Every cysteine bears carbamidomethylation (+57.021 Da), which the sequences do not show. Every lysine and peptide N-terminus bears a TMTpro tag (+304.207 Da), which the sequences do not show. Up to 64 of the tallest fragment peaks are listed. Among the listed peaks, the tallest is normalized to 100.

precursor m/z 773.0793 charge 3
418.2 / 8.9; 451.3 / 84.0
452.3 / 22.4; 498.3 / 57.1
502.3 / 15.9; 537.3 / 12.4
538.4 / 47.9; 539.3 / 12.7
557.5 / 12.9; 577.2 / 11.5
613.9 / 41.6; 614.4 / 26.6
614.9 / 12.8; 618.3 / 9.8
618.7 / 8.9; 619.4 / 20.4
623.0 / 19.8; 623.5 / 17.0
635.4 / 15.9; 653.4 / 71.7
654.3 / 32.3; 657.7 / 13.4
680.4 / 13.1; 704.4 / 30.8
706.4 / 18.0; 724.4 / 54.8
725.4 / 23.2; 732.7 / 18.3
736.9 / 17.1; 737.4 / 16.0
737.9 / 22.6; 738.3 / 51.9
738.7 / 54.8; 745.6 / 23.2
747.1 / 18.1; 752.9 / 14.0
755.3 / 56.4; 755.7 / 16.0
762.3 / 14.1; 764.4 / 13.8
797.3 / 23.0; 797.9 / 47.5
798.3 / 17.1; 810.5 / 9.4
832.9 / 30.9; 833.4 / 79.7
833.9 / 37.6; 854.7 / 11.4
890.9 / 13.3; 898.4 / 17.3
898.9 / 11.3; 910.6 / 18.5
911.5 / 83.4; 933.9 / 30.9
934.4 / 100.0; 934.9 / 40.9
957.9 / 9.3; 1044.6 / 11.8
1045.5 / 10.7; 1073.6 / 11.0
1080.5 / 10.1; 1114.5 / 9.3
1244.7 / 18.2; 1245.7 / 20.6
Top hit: LGFTSSFSIYDAADSK
Match confidence: 99%
Also possible: none found
Mass error: +1.1 ppm; Matched intensity: 43%; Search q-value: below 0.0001; Order not fixed by the main ion series: G2-S5, S6-F7, S8-I9, D11-A12
Peak annotations: 451.3 = y1, 538.4 = y2, 653.4 = y3, 724.4 = y4, 910.6 = y6, 1073.6 = y7, 537.3 = y7^2, 418.2 = b1, 810.5 = b5, 1044.6 = b7, 1244.7 = b9, 623.0 = b9^2, 704.4 = b10^2, 797.3 = b12^2, 833.4 = b13^2, 934.4 = b15^2, 635.4 = y3-H2O, 613.9 = b9-H2O^2, 452.3 = y1 M+1, 539.3 = y2 M+1, 654.3 = y3 M+1, 725.4 = y4 M+1

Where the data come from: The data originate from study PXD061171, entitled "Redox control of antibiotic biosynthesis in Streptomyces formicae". Sample: Streptomyces formicae. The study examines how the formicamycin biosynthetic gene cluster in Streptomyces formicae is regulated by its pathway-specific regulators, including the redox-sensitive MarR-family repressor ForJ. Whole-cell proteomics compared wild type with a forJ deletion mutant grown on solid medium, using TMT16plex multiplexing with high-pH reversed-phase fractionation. Digestion protease: trypsin. Fragment spectra were generated by CID and measured on Orbitrap Eclipse. The fragment scans are low resolution (about ±0.5 m/z).